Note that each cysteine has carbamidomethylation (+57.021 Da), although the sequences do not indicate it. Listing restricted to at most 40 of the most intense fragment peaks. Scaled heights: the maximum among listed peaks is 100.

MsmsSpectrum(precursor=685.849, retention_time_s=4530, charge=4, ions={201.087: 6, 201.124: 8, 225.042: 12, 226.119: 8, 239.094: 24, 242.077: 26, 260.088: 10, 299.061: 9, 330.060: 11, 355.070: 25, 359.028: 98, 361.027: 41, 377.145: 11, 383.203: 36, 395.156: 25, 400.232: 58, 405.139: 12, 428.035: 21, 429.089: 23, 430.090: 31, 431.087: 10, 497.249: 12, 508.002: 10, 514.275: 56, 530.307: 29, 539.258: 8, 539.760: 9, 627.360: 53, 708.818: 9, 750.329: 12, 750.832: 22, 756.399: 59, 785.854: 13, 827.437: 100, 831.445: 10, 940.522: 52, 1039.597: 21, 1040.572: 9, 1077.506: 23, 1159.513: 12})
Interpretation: N(+0.98)GSYPSGHTSIGWATALVLAEINPQR
Chance of being right: 85%
Alternatives: other, 15%
Mods: deamidation on N1
Monoisotopic mass: 2739.3616 Da
Explained intensity: 57%
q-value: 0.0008
Observed mass: 2739.367 Da
Ions assigned:
m/z 201.087: internal-AE
m/z 201.124: internal-SI
m/z 226.119: internal-PQ
m/z 242.077: b3-18
m/z 260.088: b3
m/z 383.203: y3-17
m/z 400.232: y3
m/z 405.139: b4-18
m/z 497.249: y4-17
m/z 514.275: y4
m/z 627.360: y5
m/z 708.818: b14^2
m/z 750.329: b15-18^2
m/z 750.832: b15-17^2
m/z 756.399: y6
m/z 785.854: b16-18^2
m/z 827.437: y7
m/z 940.522: y8
m/z 1039.597: y9
m/z 1159.513: b12

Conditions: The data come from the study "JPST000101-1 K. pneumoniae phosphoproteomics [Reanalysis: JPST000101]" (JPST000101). The sample originates from Klebsiella pneumoniae. Conditions of this sample: extract: phosphopeptide enrichment. Proteolysis: trypsin. Acquired on TripleTOF 5600.